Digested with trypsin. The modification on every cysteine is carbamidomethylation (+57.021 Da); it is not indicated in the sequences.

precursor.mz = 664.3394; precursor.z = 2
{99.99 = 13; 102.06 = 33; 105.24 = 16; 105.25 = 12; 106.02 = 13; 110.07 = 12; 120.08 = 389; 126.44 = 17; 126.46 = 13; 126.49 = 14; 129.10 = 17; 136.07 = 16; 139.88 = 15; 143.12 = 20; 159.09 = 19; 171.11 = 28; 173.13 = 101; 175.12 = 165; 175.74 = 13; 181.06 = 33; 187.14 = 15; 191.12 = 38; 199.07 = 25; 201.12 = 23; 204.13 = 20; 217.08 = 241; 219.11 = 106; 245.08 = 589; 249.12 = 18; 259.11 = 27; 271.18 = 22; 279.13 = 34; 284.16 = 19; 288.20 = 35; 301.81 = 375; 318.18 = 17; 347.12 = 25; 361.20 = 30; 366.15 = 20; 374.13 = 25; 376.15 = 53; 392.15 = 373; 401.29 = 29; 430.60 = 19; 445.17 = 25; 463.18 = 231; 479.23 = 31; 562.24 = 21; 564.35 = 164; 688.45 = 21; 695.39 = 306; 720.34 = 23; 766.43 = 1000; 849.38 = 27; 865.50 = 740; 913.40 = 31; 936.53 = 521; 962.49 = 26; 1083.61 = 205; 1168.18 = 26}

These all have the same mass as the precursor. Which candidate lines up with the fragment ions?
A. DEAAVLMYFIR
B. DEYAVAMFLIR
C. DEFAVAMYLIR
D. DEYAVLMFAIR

The answer is DEFAVAMYLIR, option C.

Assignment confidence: almost certain
Identified fragments:
175.12,y1
288.20,y2
401.29,y3
564.35,y4
695.39,y5
766.43,y6
865.50,y7
936.53,y8
1083.61,y9
245.08,b2
392.15,b3
463.18,b4
271.18,y2-NH3
374.13,b3-H2O
445.17,b4-H2O
217.08,a2
143.12,int. AV-CO
171.11,int. AV
191.12,int. FA-CO
219.11,int. FA
318.18,int. FAV
479.23,int. AMYL
102.06,imm E
120.08,imm F
136.07,imm Y